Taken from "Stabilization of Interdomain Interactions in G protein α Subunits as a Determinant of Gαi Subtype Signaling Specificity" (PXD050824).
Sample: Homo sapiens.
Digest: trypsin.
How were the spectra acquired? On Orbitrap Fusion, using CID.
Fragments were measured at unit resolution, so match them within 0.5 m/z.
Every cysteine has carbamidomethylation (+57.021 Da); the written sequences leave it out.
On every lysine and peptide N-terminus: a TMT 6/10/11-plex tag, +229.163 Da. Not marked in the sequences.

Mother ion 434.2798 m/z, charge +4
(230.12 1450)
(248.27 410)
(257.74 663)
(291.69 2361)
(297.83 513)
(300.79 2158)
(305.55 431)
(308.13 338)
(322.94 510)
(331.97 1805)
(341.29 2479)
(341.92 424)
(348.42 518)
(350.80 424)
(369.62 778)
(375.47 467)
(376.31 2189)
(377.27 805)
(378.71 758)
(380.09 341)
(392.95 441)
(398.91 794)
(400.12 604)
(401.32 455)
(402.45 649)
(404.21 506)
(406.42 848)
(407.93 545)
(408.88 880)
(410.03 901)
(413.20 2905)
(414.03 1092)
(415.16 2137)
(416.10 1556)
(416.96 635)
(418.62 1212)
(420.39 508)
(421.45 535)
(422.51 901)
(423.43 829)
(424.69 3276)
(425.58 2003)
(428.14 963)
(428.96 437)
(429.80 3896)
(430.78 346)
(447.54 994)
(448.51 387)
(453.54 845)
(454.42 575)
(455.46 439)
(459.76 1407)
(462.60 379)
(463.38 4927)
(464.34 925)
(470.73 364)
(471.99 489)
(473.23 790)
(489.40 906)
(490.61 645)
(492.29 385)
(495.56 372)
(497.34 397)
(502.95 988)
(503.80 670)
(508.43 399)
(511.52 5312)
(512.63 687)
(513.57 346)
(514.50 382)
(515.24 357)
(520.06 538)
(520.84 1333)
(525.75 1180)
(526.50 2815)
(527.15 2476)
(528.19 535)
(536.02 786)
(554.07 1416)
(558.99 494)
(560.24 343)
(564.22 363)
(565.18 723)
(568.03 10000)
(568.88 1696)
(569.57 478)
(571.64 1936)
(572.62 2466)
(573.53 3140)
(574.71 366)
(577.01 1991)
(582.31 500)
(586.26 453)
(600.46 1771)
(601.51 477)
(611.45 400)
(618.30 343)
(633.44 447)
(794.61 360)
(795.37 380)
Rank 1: HTKPVIHSK
Match confidence: 95%
Runners-up: n/a
Elemental formula: C71[13C]12H139N18[15N]3O18
Mass error: -1.1 ppm
Matched intensity: 31%
Backbone bonds with an ion: 4 of 8
Protein match: PHD finger protein 3 (PHF3, Q92576)
Taxon: Homo sapiens
Observed mass: 1733.090 Da
Labelled peaks:
- 568.03: b6++
- 511.52: b5++
- 463.38: y2
- 429.80: precursor-H2O++++
- 424.69: b7+++
- 376.31: y1
- 300.79: y3++
- 600.46: y3
- 464.34: y2 M+1
- 377.27: y1 M+1
- 601.51: y3 M+1